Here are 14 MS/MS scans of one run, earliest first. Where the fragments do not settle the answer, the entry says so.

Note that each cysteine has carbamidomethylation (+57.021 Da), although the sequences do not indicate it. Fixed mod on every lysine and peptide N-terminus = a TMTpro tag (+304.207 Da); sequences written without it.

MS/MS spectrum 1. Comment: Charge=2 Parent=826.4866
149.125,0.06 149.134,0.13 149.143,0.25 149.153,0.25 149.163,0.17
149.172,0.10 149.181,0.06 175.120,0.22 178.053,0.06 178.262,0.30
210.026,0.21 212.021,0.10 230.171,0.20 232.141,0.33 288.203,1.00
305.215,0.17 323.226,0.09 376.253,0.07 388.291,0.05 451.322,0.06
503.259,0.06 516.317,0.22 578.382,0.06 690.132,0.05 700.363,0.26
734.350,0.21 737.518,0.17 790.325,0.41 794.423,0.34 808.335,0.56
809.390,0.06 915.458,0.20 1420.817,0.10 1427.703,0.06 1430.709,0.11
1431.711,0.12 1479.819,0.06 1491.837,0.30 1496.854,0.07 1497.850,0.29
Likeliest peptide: KPVSEVGDGR (prob. 0.90)
Mods: only the fixed ones | Molecular formula: C59[13C]14H124N16[15N]4O22 | Precursor mass error: +2.2 ppm | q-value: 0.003 | Source protein: Titin (Ttn, A2ASS6) | Residues: 30767-30776 | Observed mass: 1650.959 Da
Labelled peaks:
175.12 → y1
232.14 → y2
503.26 → y5
915.46 → y9
737.52 → b1
305.22 → whole tag

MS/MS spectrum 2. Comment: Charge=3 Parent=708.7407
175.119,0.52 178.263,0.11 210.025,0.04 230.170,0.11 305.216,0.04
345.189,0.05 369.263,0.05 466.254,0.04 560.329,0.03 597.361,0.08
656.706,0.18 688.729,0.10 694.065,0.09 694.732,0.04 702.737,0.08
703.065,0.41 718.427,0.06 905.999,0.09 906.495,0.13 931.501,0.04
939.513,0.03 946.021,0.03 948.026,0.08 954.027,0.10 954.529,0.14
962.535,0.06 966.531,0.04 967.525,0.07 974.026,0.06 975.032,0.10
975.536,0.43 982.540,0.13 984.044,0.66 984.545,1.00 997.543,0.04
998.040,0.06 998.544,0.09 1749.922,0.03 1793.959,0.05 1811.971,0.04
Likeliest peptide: KAQQELEEQTRR (prob. 0.99)
Mods: only the fixed ones | Molecular formula: C77[13C]14H156N24[15N]4O29 | Precursor mass error: +2.8 ppm | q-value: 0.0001 | Source protein: Moesin (Msn, P26041) | Residues: 360-371 | Observed mass: 2123.200 Da
Labelled peaks:
175.12 → y1
560.33 → y4
345.19 → y5++
931.50 → y7
466.25 → y7++
369.26 → b1++
597.36 → b5++
718.43 → b7++
975.54 → b11++
966.53 → b11-H2O++
702.74 → parent-H2O+++
703.07 → parent-NH3+++
305.22 → whole tag

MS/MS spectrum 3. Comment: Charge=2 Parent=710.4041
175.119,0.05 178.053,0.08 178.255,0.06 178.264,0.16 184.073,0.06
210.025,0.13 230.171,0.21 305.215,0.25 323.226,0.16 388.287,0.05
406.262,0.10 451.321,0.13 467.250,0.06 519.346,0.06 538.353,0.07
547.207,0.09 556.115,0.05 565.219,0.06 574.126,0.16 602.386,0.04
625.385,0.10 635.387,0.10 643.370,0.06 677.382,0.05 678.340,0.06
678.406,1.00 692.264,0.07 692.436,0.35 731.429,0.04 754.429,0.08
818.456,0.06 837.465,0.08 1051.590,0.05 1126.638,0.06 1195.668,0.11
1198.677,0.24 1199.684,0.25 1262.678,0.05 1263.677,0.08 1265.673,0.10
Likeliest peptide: TLM[+15.9949]ESSK (prob. 0.90)
Mods: oxidation on M3 | Molecular formula: C48[13C]14H108N10[15N]4O20S | Precursor mass error: +0.0 ppm | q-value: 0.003 | Source protein: Coiled-coil domain-containing protein 90B, mitochondrial (Ccdc90b, Q8C3X2) | Residues: 222-228 | Observed mass: 1418.794 Da
Labelled peaks:
451.32 → y1
538.35 → y2
625.39 → y3
754.43 → y4
406.26 → b1
519.35 → b2
837.47 → y5-CH4SO
602.39 → b3-CH4SO
731.43 → b4-CH4SO
818.46 → b5-CH4SO
678.41 → parent-CH4SO++
305.22 → whole tag

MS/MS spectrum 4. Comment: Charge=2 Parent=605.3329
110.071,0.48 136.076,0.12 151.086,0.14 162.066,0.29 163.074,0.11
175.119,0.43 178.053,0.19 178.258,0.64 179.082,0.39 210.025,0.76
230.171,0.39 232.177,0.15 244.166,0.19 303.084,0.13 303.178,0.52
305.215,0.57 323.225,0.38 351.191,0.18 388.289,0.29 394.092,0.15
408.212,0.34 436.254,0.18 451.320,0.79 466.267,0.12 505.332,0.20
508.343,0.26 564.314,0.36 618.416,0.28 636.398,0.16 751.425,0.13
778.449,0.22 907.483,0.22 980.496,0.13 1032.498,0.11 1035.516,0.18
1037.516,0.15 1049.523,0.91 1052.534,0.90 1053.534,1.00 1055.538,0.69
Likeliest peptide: SLLCEQR (prob. 0.90)
Mods: only the fixed ones | Molecular formula: C44[13C]7H89N13[15N]2O16S | Precursor mass error: +0.4 ppm | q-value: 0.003 | Source protein: Vacuolar protein sorting-associated protein 33A (Vps33a, Q9D2N9) | Residues: 118-124 | Observed mass: 1208.651 Da
Labelled peaks:
175.12 → y1
303.18 → y2
505.33 → b2
618.42 → b3
778.45 → b4
907.48 → b5
305.22 → whole tag

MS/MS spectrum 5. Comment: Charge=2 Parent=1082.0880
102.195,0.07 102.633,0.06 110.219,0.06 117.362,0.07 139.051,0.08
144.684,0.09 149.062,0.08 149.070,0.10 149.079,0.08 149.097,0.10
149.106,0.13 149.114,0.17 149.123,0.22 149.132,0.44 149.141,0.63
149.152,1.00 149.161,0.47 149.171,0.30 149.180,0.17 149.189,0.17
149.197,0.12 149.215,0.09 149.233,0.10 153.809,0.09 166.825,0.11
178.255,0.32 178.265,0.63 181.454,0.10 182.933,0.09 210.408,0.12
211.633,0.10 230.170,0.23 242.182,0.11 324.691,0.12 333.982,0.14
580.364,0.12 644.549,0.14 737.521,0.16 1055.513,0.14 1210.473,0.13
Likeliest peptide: KENQWCEEK (prob. 0.90)
Mods: only the fixed ones | Molecular formula: C76[13C]21H154N18[15N]6O28S | Precursor mass error: +0.1 ppm | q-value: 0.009 | Source protein: S-phase kinase-associated protein 1 (Skp1, Q9WTX5) | Residues: 155-163 | Observed mass: 2162.161 Da
Labelled peaks:
580.36 → y2
1055.51 → y5
737.52 → b1

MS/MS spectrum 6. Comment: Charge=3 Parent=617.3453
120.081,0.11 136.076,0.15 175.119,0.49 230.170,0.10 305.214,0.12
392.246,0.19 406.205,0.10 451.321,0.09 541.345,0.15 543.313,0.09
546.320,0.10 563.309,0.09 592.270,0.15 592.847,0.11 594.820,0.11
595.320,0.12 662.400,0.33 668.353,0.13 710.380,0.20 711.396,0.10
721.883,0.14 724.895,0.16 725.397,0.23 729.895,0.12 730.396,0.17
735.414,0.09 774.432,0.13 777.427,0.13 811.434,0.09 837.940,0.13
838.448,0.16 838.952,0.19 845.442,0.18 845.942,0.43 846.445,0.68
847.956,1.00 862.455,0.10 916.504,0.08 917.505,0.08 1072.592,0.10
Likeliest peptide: SPGSQGVRDFIVQR (prob. 0.99)
Mods: only the fixed ones | Molecular formula: C74[13C]7H133N23[15N]2O24 | Precursor mass error: +0.5 ppm | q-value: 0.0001 | Source protein: NADH dehydrogenase [ubiquinone] 1 alpha subcomplex subunit 2 (Ndufa2, Q9CQ75) | Residues: 27-40 | Observed mass: 1849.014 Da
Labelled peaks:
175.12 → y1
662.40 → y5
777.43 → y6
729.90 → y13++
392.25 → b1
546.32 → b3
917.51 → b7
594.82 → b9++
668.35 → b10++
724.90 → b11++
774.43 → b12++
916.50 → y7-NH3
1072.59 → y9-NH3
120.08 → immonium F
305.21 → whole tag
595.32 → b9++ 13C
725.40 → b11++ 13C
730.40 → y13++ 13C

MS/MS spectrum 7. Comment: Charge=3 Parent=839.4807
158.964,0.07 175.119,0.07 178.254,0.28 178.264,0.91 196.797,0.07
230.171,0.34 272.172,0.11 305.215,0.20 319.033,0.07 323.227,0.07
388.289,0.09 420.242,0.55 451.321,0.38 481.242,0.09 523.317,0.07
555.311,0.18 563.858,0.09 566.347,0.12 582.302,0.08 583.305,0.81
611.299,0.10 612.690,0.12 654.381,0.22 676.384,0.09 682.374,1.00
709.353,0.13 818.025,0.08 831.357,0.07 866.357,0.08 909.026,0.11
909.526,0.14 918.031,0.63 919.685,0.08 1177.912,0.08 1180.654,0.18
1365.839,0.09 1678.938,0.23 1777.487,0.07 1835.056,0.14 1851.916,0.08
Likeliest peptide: DYVPPTANLDQKDK (prob. 0.90)
Mods: only the fixed ones | Molecular formula: C94[13C]21H185N21[15N]6O34 | Precursor mass error: +3.9 ppm | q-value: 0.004 | Source protein: Staphylococcal nuclease domain-containing protein 1 (Snd1, Q78PY7) | Residues: 328-341 | Observed mass: 2515.420 Da
Labelled peaks:
451.32 → y1
566.35 → y2
563.86 → y4++
1835.06 → y11
918.03 → y11++
420.24 → b1
583.31 → b2
682.37 → b3
909.03 → y11-H2O++
909.53 → y11-NH3++
555.31 → a2
654.38 → a3
481.24 → int(PPTAN)
305.22 → whole tag

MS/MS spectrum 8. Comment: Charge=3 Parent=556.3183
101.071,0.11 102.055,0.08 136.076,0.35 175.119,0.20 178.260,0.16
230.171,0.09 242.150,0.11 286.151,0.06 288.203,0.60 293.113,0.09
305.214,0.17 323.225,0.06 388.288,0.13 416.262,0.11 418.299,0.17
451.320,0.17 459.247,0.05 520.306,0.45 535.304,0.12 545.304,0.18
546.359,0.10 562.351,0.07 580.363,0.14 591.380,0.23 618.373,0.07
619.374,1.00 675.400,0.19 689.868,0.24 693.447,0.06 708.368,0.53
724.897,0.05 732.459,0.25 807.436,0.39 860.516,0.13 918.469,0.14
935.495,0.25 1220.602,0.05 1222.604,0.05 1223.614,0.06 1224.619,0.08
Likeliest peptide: GTGVIQVYEIQR (prob. 0.99)
Mods: only the fixed ones | Molecular formula: C68[13C]7H124N18[15N]2O22 | Precursor mass error: -2.6 ppm | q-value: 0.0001 | Observed mass: 1665.933 Da
Labelled peaks:
175.12 → y1
416.26 → y3
545.30 → y4
708.37 → y5
807.44 → y6
935.50 → y7
520.31 → b3
619.37 → b4
732.46 → b5
860.52 → b6
286.15 → y2-NH3
918.47 → y7-NH3
459.25 → y7-H2O++
591.38 → a4
242.15 → int(IQ)
293.11 → int(YE)
101.07 → immonium Q
102.06 → immonium E
136.08 → immonium Y
305.21 → whole tag

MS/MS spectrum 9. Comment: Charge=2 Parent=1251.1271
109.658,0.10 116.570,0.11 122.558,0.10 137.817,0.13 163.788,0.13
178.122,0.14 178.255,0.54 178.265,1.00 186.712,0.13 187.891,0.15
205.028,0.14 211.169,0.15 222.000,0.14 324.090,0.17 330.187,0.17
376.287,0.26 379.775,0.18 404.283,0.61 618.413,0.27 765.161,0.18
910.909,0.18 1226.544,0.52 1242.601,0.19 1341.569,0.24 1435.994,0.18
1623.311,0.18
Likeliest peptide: VLTLESNVDSTSSSSCQINR (prob. 0.60)
Observed mass: 2500.240 Da
Labelled peaks:
1226.54 → y11
1341.57 → y12
404.28 → b1
618.41 → b3
376.29 → a1
1242.60 → parent-NH3++

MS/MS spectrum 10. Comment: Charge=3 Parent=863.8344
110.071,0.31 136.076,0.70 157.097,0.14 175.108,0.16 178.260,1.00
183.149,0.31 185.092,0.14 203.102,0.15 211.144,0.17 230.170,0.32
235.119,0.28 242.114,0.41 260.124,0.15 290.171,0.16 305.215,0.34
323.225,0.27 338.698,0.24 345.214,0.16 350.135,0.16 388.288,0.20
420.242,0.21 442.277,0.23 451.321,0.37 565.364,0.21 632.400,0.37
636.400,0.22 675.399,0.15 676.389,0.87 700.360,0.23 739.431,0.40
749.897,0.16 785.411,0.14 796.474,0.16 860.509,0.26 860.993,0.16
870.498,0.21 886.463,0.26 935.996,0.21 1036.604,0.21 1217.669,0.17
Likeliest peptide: DKPITGEQIESFANK (prob. 0.99)
Mods: only the fixed ones | Molecular formula: C97[13C]21H192N22[15N]6O35 | Precursor mass error: +7.0 ppm | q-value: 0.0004 | Source protein: THO complex subunit 1 (Thoc1, Q8R3N6) | Residues: 566-580 | Observed mass: 2588.481 Da
Labelled peaks:
451.32 → y1
565.36 → y2
636.40 → y3
870.50 → y5
420.24 → b1
675.40 → b7++
739.43 → b8++
305.22 → whole tag

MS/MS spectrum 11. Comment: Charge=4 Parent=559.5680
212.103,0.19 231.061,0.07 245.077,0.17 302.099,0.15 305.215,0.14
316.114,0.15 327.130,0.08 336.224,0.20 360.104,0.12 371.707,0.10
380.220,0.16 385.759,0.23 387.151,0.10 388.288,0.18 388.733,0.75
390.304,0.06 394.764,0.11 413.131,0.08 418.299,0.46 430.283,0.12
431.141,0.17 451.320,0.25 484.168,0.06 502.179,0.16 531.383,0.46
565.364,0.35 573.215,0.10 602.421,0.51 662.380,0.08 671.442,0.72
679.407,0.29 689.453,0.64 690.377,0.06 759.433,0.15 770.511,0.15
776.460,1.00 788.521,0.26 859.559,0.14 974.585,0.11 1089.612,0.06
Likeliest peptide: LIASVADDEAAVPNNK (prob. 0.99)
Mods: only the fixed ones | Molecular formula: C85[13C]14H165N21[15N]4O32 | Precursor mass error: +1.1 ppm | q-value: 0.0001 | Source protein: L-lactate dehydrogenase B chain (Ldhb, P16125) | Residues: 8-23 | Observed mass: 2234.243 Da
Labelled peaks:
451.32 → y1
565.36 → y2
679.41 → y3
776.46 → y4
388.73 → y4++
418.30 → b1
531.38 → b2
602.42 → b3
689.45 → b4
788.52 → b5
859.56 → b6
974.59 → b7
1089.61 → b8
662.38 → y3-NH3
759.43 → y4-NH3
380.22 → y4-NH3++
671.44 → b4-H2O
770.51 → b5-H2O
390.30 → a1
212.10 → int(PN)
231.06 → int(DD)
245.08 → int(DE)
302.10 → int(ADD)
316.11 → int(DEA)
360.10 → int(DDE)
387.15 → int(DEAA)
431.14 → int(ADDE)
305.22 → whole tag

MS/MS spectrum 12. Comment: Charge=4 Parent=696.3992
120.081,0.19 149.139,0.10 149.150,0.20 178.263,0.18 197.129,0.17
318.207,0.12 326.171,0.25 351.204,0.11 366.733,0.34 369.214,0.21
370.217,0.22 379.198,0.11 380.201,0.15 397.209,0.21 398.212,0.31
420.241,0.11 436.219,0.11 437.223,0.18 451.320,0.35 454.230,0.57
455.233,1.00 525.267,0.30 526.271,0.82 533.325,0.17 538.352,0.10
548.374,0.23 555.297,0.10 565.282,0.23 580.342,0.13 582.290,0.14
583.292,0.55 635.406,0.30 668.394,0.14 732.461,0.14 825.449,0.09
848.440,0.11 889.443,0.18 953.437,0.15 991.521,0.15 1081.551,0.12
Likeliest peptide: GTQAGEIHDLKDMLDVK (prob. 0.60)
Observed mass: 2781.568 Da
Labelled peaks:
451.32 → y1
848.44 → b6
1081.55 → b8-NH3

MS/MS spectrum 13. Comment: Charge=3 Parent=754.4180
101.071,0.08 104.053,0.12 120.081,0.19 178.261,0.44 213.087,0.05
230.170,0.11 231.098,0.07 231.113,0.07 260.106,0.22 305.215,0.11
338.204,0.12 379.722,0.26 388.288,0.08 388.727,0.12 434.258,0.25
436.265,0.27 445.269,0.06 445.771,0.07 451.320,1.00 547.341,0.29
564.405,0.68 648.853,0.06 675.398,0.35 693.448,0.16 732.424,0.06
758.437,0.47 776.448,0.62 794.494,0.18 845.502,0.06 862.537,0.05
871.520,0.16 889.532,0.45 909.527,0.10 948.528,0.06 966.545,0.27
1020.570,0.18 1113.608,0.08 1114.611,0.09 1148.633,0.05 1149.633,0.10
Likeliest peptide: EIQTIMQFGDTEIK (prob. 0.99)
Mods: only the fixed ones | Molecular formula: C88[13C]14H167N19[15N]4O31S | Precursor mass error: +2.3 ppm | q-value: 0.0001 | Source protein: Heat shock 70 kDa protein 12A (Hspa12a, Q8K0U4) | Residues: 641-654 | Observed mass: 2260.232 Da
Labelled peaks:
451.32 → y1
564.41 → y2
693.45 → y3
794.49 → y4
909.53 → y5
966.55 → y6
1113.61 → y7
434.26 → b1
547.34 → b2
675.40 → b3
776.45 → b4
889.53 → b5
1020.57 → b6
1148.63 → b7
948.53 → y6-H2O
758.44 → b4-H2O
871.52 → b5-H2O
213.09 → int(TE-H2O)
231.10 → int(TE)
260.11 → int(MQ)
101.07 → immonium Q
104.05 → immonium M
120.08 → immonium F
305.22 → whole tag
1114.61 → y7 13C

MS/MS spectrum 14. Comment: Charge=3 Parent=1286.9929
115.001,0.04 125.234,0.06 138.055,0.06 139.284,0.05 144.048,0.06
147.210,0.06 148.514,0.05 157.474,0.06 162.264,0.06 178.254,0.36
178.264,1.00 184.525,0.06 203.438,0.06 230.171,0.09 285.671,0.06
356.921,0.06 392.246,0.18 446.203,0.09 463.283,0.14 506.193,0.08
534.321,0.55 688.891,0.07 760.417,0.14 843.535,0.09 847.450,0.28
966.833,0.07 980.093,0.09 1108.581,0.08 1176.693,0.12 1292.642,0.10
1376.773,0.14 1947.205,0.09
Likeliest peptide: SAAPESPGYQWLSDGSGVFEIAEASGVRPGTK (prob. 0.90)
Mods: only the fixed ones | Molecular formula: C159[13C]14H266N40[15N]4O55 | Precursor mass error: -4.0 ppm | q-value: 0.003 | Source protein: Heat shock protein 75 kDa, mitochondrial (Trap1, Q9CQN1) | Residues: 223-254 | Observed mass: 3857.957 Da
Labelled peaks:
1176.69 → y9
1376.77 → y11
688.89 → y11++
392.25 → b1
463.28 → b2
534.32 → b3
760.42 → b5
847.45 → b6
1292.64 → b10
446.20 → int(PGYQ)

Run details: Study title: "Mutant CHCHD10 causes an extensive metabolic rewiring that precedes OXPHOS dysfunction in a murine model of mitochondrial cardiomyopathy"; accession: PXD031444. organism=Mus musculus. Sample conditions: material: heart. The proteins were cleaved with trypsin. The measurements used Orbitrap Fusion Lumos as the mass spectrometer and HCD for fragmentation.